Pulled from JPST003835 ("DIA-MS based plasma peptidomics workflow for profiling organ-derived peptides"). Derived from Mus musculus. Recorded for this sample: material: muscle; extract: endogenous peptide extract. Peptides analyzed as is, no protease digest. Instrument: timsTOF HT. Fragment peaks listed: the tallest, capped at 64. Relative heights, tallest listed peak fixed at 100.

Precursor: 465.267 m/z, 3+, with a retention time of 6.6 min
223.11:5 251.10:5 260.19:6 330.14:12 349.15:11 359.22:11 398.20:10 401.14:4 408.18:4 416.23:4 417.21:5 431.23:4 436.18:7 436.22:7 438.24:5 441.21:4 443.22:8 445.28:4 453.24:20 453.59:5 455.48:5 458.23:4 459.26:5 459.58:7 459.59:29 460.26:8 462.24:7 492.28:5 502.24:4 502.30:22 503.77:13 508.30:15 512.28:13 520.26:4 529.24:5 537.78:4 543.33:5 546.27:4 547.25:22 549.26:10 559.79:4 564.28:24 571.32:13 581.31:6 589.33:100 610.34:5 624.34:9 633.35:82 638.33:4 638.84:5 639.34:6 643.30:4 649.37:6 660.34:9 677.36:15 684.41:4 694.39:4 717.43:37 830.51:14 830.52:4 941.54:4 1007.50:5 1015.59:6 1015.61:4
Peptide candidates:
- KSYGQLKSGGQLK (confident)
Chemical formula: C61H104N18O19
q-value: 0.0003
Measured neutral mass: 1392.779 Da
Residues whose order the peaks leave open: S2-Y3
What each peak is:
  223.11 SY-CO internal
  251.10 SY internal
  260.19 y2
  349.15 YGQ internal
  359.22 y7++
  436.18 SYGQ internal
  436.22 b4
  438.24 b8-NH3++
  445.28 y4
  459.26 p-H2O+++
  459.59 p-NH3+++
  462.24 YGQL internal
  502.30 y5
  503.77 b10++
  508.30 y10++
  546.27 b5-H2O
  547.25 b5-NH3
  564.28 b5
  571.32 y6-H2O
  581.31 y11-NH3++
  589.33 y6
  624.34 b12++
  633.35 y12++
  649.37 a6
  660.34 b6-NH3
  677.36 b6
  717.43 y7
  830.51 y8
  941.54 y9-NH3
  1015.59 y10